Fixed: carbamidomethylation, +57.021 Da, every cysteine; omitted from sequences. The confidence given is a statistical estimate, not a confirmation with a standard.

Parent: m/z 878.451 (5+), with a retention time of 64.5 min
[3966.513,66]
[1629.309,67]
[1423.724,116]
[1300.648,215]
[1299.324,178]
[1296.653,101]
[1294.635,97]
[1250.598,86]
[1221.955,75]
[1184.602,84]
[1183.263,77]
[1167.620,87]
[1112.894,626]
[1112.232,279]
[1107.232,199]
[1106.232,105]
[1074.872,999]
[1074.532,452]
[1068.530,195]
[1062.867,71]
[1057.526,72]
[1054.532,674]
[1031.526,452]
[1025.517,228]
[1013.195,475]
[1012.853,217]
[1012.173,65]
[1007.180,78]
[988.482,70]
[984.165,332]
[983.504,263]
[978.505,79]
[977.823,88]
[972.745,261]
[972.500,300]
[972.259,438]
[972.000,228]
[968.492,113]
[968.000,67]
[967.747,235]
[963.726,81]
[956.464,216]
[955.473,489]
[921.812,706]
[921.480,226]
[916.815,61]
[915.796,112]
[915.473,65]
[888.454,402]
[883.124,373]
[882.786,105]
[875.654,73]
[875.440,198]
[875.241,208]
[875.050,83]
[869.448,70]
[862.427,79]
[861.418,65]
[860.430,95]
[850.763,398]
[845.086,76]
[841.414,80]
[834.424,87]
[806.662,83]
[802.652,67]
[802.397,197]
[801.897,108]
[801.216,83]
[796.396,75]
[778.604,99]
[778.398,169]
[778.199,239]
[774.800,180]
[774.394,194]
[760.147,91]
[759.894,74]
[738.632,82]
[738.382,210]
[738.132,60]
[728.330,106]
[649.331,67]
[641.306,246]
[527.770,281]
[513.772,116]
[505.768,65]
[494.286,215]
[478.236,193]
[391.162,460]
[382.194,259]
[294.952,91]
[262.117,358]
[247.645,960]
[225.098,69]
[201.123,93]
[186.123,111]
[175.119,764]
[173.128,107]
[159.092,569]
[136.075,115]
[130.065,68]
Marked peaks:
| m/z | ion |
|---|---|
| 175.12 | y1 |
| 494.29 | y3 |
| 247.65 | y3^2 |
| 382.19 | y6^2 |
| 972.50 | y15^2 |
| 796.40 | y19^3 |
| 850.76 | y20^3 |
| 888.45 | y21^3 |
| 921.48 | y22^3 |
| 983.50 | y23^3 |
| 1031.53 | y25^3 |
| 1074.53 | y26^3 |
| 1112.23 | y27^3 |
| 1183.26 | y29^3 |
| 262.12 | b2 |
| 391.16 | b3 |
| 641.31 | b5 |
| 728.33 | b6 |
| 841.41 | b7 |
| 955.47 | b8 |
| 478.24 | b8^2 |
| 1054.53 | b9 |
| 527.77 | b9^2 |
| 1167.62 | b10 |
| 1296.65 | b11 |
| 1057.53 | b18-17^2 |
| 875.05 | p-17^5 |
| 173.13 | SL-28 internal |
| 201.12 | SL internal |
| 225.10 | HS internal |
| 136.08 | imm. Y |
| 159.09 | imm. W |
| 921.81 | y22^3 isotope |
| 1074.87 | y26^3 isotope |
Rank 1: FNEIHSLNVLEGSWVLYELSNYRGRQYLLMPGDYRR 0.99
Modified residues: none
Bond coverage: 18 of 35
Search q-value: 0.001
Protein: Gamma-crystallin D (CRYGD, P07320)
Position in protein: 118-153
Organism: Homo sapiens
Precursor neutral mass: 4387.219 Da

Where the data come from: Organism: Homo sapiens. Experimental condition: material: lens fiber cells; extract: urea-insoluble fraction; lens region: inner nucleus. Proteins were subjected to digestion with trypsin. Peptides were fragmented with HCD and the spectra were recorded on Q Exactive.